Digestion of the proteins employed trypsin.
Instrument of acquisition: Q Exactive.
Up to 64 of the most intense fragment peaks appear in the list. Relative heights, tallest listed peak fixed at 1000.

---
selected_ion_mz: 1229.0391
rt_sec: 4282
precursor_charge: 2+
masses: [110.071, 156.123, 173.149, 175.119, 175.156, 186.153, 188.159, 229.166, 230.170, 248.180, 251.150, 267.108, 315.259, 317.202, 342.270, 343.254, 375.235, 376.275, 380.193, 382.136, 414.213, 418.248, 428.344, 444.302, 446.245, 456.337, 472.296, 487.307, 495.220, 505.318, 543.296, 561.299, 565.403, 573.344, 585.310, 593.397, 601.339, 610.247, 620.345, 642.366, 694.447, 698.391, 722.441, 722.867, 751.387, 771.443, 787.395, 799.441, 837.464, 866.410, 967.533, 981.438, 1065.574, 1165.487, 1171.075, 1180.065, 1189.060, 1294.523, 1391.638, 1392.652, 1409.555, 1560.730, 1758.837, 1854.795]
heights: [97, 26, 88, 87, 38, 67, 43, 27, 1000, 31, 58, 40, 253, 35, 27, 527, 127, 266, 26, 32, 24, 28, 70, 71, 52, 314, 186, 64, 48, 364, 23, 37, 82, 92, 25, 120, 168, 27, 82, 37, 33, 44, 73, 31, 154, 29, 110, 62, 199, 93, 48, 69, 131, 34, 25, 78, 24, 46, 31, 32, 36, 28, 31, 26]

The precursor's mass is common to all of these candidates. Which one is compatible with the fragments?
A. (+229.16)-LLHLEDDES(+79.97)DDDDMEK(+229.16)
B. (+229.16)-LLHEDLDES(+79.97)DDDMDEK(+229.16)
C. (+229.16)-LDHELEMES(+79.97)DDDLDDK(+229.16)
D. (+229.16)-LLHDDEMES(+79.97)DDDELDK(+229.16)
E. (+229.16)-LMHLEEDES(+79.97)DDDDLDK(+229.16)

Answer B: (+229.16)-LLHEDLDES(+79.97)DDDMDEK(+229.16). For the b and y ions, the match counts are 9 for A, 12 for B, 3 for C, 4 for D and 2 for E.

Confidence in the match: 0.99
Interpreted peaks: 110.071 immonium H, 230.170 cleaved tag, 251.150 int(LH), 267.108 int(HE), 315.259 a1, 343.254 b1, 376.275 y1, 380.193 int(LHE), 382.136 int(HED), 428.344 a2, 456.337 b2, 487.307 y2-18, 495.220 int(LHED), 505.318 y2, 565.403 a3, 593.397 b3, 620.345 y3, 694.447 a4, 722.441 b4, 751.387 y4, 837.464 b5, 866.410 y5, 981.438 y6, 1065.574 b7, 1165.487 y8-98, 1294.523 y9-98, 1409.555 y10-98, 1854.795 b14-98